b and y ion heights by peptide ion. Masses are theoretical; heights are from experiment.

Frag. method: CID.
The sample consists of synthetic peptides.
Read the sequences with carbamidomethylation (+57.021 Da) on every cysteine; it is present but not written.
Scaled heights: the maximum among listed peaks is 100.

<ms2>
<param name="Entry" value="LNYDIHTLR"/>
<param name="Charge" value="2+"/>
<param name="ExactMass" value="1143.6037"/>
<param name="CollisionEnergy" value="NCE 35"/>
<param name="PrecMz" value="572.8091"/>
<m_z>175.119 228.134 263.658 288.203 320.200 377.714 389.251 391.198 429.211 459.246 485.753 506.225 516.267 526.310 619.309 639.394 754.421 756.367 857.415 917.484 970.499 1031.527</m_z>
<relInt>11 31 3 10 6 4 36 11 2 100 4 33 74 86 15 46 62 29 8 77 16 5</relInt>
<ion>"y1+" "b2+" "y4++" "y2+" "y5++" "y6++" "y3+" "b3+" "b7++" "y7++" "b8++" "b4+" "y8++" "y4+" "b5+" "y5+" "y6+" "b6+" "b7+" "y7+" "b8+" "y8+"</ion>
</ms2>

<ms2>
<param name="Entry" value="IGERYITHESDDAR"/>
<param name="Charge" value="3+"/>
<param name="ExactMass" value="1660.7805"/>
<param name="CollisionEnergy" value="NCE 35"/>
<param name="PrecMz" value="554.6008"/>
<m_z>171.113 175.119 181.095 246.156 282.125 300.155 346.646 361.183 366.706 415.175 417.229 456.257 465.699 476.210 485.759 522.241 550.280 563.242 593.796 603.773 619.320 651.310 681.823 692.285 708.823 732.404 744.342 746.345 774.856 829.344 833.452 930.391 970.510 1043.475 1099.553 1206.539</m_z>
<relInt>1 2 1 34 1 1 1 3 1 4 1 1 2 5 11 2 1 8 3 1 1 7 1 12 100 5 1 1 4 2 6 1 2 1 1 1</relInt>
<ion>"b2+" "y1+" "y3++" "y2+" "y5++" "b3+" "y6++" "y3+" "b6++" "y7++" "b7++" "b4+" "y8++" "y4+" "b8++" "y9++" "b9++" "y5+" "b10++" "y10++" "b5+" "b11++" "y11++" "y6+" "b12++" "b6+" "b13++" "y12++" "y13++" "y7+" "b7+" "y8+" "b8+" "y9+" "b9+" "y10+"</ion>
</ms2>

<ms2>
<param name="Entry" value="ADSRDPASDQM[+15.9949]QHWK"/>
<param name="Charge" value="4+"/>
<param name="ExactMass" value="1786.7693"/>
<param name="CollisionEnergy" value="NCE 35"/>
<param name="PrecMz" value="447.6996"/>
<m_z>147.113 157.422 187.071 200.108 215.606 249.120 273.119 274.103 291.806 299.658 321.646 330.148 333.192 357.164 359.159 373.176 382.838 400.680 415.189 430.204 437.205 453.531 458.194 470.251 494.719 505.565 522.223 538.235 545.231 595.741 598.310 622.280 642.284 679.793 713.321 728.299 745.345 757.844 800.353 801.360 858.873 873.404 915.380 1075.463</m_z>
<relInt>1 1 13 1 1 1 19 2 1 3 6 1 4 21 11 1 2 2 51 2 7 1 1 1 8 1 2 100 15 1 3 39 4 1 1 1 1 1 1 1 1 1 1 1</relInt>
<ion>"y1+" "y3+++" "b2+" "y4+++" "b4++" "y5+++" "b5++" "b3+" "y6+++" "y4++" "b6++" "y7+++" "y2+" "b7++" "y8+++" "y5++" "y9+++" "b8++" "y10+++" "b4+" "y6++" "y11+++" "b9++" "y3+" "y7++" "y12+++" "b10++" "y8++" "b5+" "b11++" "y4+" "y10++" "b6+" "y11++" "b7+" "b13++" "y5+" "y12++" "b8+" "y13++" "y14++" "y6+" "b9+" "y8+"</ion>
</ms2>

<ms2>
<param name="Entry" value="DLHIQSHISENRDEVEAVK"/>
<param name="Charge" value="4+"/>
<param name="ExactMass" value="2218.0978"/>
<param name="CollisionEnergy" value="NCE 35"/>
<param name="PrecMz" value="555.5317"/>
<m_z>229.118 240.134 246.181 273.168 277.808 304.164 315.503 317.218 344.514 366.177 387.528 395.203 416.209 425.877 446.261 463.572 472.751 473.254 477.576 479.261 509.258 515.918 516.267 530.275 538.269 545.329 558.933 580.788 580.955 591.955 594.796 607.320 618.650 634.970 637.810 638.312 658.649 664.336 674.372 691.671 694.854 702.031 763.384 773.374 789.399 806.900 831.411 837.895 870.929 887.429 927.471 944.495 945.500 951.951 987.469 996.001 1031.527 1052.543 1059.543 1160.569 1274.612 1275.618 1388.702</m_z>
<relInt>4 1 2 1 1 1 1 6 4 16 1 1 28 2 3 6 9 7 3 6 16 10 10 40 27 5 6 28 28 5 3 20 100 27 2 52 62 44 3 3 68 1 7 4 4 19 10 7 6 5 4 1 1 12 27 1 2 1 1 1 1 1 1</relInt>
<ion>"b2+" "b4++" "y2+" "y5++" "b7+++" "b5++" "b8+++" "y3+" "b9+++" "b3+" "b10+++" "y7++" "b7++" "y11+++" "y4+" "y12+++" "b8++" "y8++" "b12+++" "b4+" "y13+++" "b13+++" "b9++" "y9++" "y14+++" "y5+" "b14+++" "b10++" "y15+++" "b15+++" "y10++" "b5+" "y16+++" "b16+++" "b11++" "y11++" "b17+++" "y17+++" "y6+" "b18+++" "y12++" "y18+++" "y13++" "b13++" "y7+" "y14++" "b7+" "b14++" "y15++" "b15++" "y16++" "b8+" "y8+" "b16++" "b17++" "y17++" "b9+" "y18++" "y9+" "b10+" "b11+" "y11+" "y12+"</ion>
</ms2>

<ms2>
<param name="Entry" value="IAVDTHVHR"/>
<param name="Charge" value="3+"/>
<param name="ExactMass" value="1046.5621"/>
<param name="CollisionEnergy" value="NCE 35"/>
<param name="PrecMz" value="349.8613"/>
<m_z>175.119 185.128 206.127 274.656 284.197 312.178 319.169 325.180 368.703 382.694 399.224 411.246 432.228 437.233 467.746 500.271 548.305 637.330 649.353 736.399 764.380</m_z>
<relInt>1 13 1 1 1 1 1 17 1 7 4 2 100 1 59 1 1 1 1 1 1</relInt>
<ion>"y1+" "b2+" "y3++" "y4++" "b3+" "y2+" "b6++" "y5++" "b7++" "y6++" "b4+" "y3+" "y7++" "b8++" "y8++" "b5+" "y4+" "b6+" "y5+" "b7+" "y6+"</ion>
</ms2>

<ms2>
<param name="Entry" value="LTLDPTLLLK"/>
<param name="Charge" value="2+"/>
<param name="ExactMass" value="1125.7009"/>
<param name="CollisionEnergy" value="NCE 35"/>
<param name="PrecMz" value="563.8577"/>
<m_z>215.139 260.197 294.210 328.223 342.736 373.281 400.250 443.250 456.792 486.365 507.316 540.303 587.413 641.350 684.465 754.435 799.492 867.519 912.576 980.603 1013.624</m_z>
<relInt>26 2 1 1 4 2 1 31 6 1 5 1 1 1 55 2 43 3 100 5 7</relInt>
<ion>"b2+" "y2+" "y5++" "b3+" "y6++" "y3+" "y7++" "b4+" "y8++" "y4+" "y9++" "b5+" "y5+" "b6+" "y6+" "b7+" "y7+" "b8+" "y8+" "b9+" "y9+"</ion>
</ms2>

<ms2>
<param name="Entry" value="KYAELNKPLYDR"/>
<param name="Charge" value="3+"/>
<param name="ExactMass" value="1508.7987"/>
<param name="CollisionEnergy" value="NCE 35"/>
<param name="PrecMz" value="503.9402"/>
<m_z>175.119 182.105 227.108 283.650 290.146 292.166 303.168 332.177 360.190 363.203 396.224 424.237 453.209 453.246 472.764 492.245 509.788 529.306 566.293 574.309 605.329 609.828 610.837 663.346 668.351 691.359 719.372 791.441 847.467 905.484 1018.568 1147.611</m_z>
<relInt>5 1 1 1 1 2 1 33 1 2 3 1 12 12 2 12 3 1 7 5 6 36 5 60 9 100 6 2 10 1 1 1</relInt>
<ion>"y1+" "b3++" "y3++" "y4++" "y2+" "b2+" "b5++" "y5++" "b6++" "b3+" "y6++" "b7++" "y3+" "y7++" "b8++" "b4+" "y8++" "b9++" "y4+" "y9++" "b5+" "y10++" "b10++" "y5+" "b11++" "y11++" "b6+" "y6+" "b7+" "y7+" "y8+" "y9+"</ion>
</ms2>

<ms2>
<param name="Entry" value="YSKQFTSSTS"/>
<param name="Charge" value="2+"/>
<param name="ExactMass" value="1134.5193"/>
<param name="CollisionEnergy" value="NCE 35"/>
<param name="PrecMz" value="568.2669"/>
<m_z>207.098 251.103 294.130 378.190 379.198 381.162 421.706 443.219 465.222 482.209 486.735 507.256 515.746 629.278 654.325 755.372 757.336 842.404 885.431 929.436 972.463 1030.484</m_z>
<relInt>22 25 12 1 17 18 2 2 7 64 2 76 100 24 75 75 22 45 73 40 16 6</relInt>
<ion>"y2+" "b2+" "y3+" "b6++" "b3+" "y4+" "b7++" "y8++" "b8++" "y5+" "y9++" "b4+" "b9++" "y6+" "b5+" "b6+" "y7+" "b7+" "y8+" "b8+" "y9+" "b9+"</ion>
</ms2>

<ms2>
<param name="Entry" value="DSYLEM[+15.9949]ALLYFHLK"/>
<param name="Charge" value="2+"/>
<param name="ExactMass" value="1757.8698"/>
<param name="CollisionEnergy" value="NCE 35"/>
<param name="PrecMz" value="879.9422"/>
<m_z>260.197 366.130 397.256 467.281 479.214 502.800 544.324 576.318 608.256 640.839 697.381 707.388 750.347 755.292 778.913 820.472 822.429 826.329 933.556 939.413 1004.593 1052.497 1151.628 1215.560 1280.671 1362.629 1393.755 1499.688 1556.818 1612.772</m_z>
<relInt>5 10 21 1 11 1 59 5 10 8 18 100 4 11 25 78 33 21 50 30 41 33 51 23 49 12 10 20 1 16</relInt>
<ion>"y2+" "b3+" "y3+" "y7++" "b4+" "y8++" "y4+" "y9++" "b5+" "y10++" "y11++" "y5+" "b12++" "b6+" "y12++" "y6+" "y13++" "b7+" "y7+" "b8+" "y8+" "b9+" "y9+" "b10+" "y10+" "b11+" "y11+" "b12+" "y12+" "b13+"</ion>
</ms2>

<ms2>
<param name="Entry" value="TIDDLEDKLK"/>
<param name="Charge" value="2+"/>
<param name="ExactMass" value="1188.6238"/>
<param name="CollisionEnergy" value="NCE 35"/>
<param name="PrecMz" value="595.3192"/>
<m_z>215.139 260.197 330.166 373.226 388.292 430.740 445.193 488.253 503.319 522.266 544.795 558.277 632.361 687.320 745.445 802.346 860.472 930.441 975.499 1043.526</m_z>
<relInt>14 3 8 2 21 2 9 38 11 1 6 4 15 4 17 12 25 3 100 13</relInt>
<ion>"b2+" "y2+" "b3+" "y6++" "y3+" "y7++" "b4+" "y8++" "y4+" "b9++" "y9++" "b5+" "y5+" "b6+" "y6+" "b7+" "y7+" "b8+" "y8+" "b9+"</ion>
</ms2>

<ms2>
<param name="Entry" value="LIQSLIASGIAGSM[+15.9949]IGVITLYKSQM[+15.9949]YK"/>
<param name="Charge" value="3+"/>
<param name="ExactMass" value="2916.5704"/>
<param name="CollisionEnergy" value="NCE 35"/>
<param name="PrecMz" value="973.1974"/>
<m_z>293.139 310.176 336.655 355.234 400.702 442.266 457.212 482.234 555.350 585.270 589.300 645.842 668.434 672.302 695.376 739.471 780.429 800.397 826.503 853.946 883.525 897.462 925.973 961.492 963.460 996.609 1018.034 1046.544 1067.646 1076.544 1090.061 1123.645 1124.667 1125.579 1167.161 1177.592 1211.699 1238.663 1282.179 1290.676 1304.708 1346.208 1358.735 1386.240 1389.745 1402.750 1446.766 1471.819 1528.840 1559.850 1627.909 1850.939</m_z>
<relInt>1 1 1 1 1 2 1 1 7 1 2 2 5 3 4 5 3 5 10 7 12 10 100 37 5 14 23 50 26 2 36 5 7 40 3 2 4 2 6 1 2 2 3 2 3 1 1 1 1 1 1 1</relInt>
<ion>"y4++" "y2+" "y5++" "b3+" "y6++" "b4+" "y3+" "y7++" "b5+" "y4+" "y9++" "y10++" "b6+" "y5+" "y11++" "b7+" "y13++" "y6+" "b8+" "y14++" "b9+" "y15++" "y16++" "y17++" "y7+" "b10+" "y18++" "y19++" "b11+" "y8+" "y20++" "b22++" "b12+" "y21++" "b23++" "y9+" "b13+" "y23++" "y24++" "y10+" "b25++" "y25++" "b14+" "b26++" "y11+" "y26++" "y12+" "b15+" "b16+" "y13+" "b17+" "y16+"</ion>
</ms2>